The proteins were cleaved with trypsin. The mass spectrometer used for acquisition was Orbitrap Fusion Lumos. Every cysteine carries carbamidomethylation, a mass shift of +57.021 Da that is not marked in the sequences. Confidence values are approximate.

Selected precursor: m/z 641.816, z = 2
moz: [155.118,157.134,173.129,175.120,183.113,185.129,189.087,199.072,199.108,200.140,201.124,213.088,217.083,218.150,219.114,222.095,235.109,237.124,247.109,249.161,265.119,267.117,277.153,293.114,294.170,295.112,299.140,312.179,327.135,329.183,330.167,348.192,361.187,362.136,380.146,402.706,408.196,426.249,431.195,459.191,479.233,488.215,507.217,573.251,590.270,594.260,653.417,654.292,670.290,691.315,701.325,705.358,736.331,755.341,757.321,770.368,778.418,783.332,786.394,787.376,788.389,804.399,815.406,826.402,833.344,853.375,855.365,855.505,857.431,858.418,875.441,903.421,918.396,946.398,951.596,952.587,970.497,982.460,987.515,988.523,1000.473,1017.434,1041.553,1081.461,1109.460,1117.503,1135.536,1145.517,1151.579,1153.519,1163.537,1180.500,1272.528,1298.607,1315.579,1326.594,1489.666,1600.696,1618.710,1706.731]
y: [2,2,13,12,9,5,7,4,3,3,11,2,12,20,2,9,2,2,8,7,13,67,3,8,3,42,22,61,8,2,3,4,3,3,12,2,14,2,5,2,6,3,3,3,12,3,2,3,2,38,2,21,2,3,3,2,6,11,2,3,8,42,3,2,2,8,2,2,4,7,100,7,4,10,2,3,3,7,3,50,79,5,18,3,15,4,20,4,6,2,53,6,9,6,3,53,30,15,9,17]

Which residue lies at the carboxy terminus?
That is arginine (R).

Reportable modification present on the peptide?
No, nothing to report.

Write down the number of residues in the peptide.
Peptide length = 10 residues.

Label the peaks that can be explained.
175.120 [y1 +R], 312.179 [y2 +H], 590.270 [y4 +YD], 691.315 [y5 +T], 804.399 [y6 +L], 402.706 [y6^2+], 875.441 [y7 +A], 988.523 [y8 +I], 1151.579 [y9 +Y], 295.112 [b2 +MY], 408.196 [b3 +I], 479.233 [b4 +A], 294.170 [y2-H2O], 786.394 [y6-H2O], 787.376 [y6-NH3], 857.431 [y7-H2O], 858.418 [y7-NH3], 267.117 [a2], 157.134 [int(IA-CO)], 185.129 [int(IA)], 237.124 [int(TY-CO)], 247.109 [int(TY-H2O)], 249.161 [int(YI-CO)], 265.119 [int(TY)], 277.153 [int(YI)], 348.192 [int(YIA)], 362.136 [int(TYD-H2O)], 380.146 [int(TYD)]

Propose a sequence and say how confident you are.
MYIALTYDHR
Confidence: 99%

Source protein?
Dihydrolipoyllysine-residue succinyltransferase component of 2-oxoglutarate dehydrogenase complex, mitochondrial (g.42201, A0A1B6GT63, Cuerna arida), residues 445 to 454 (not unique: other genes encoding it, 1).

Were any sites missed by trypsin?
No, none.

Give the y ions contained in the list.
y1, y2, y4, y5, y6, y7, y8 and y9.

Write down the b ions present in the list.
b2, b3 and b4.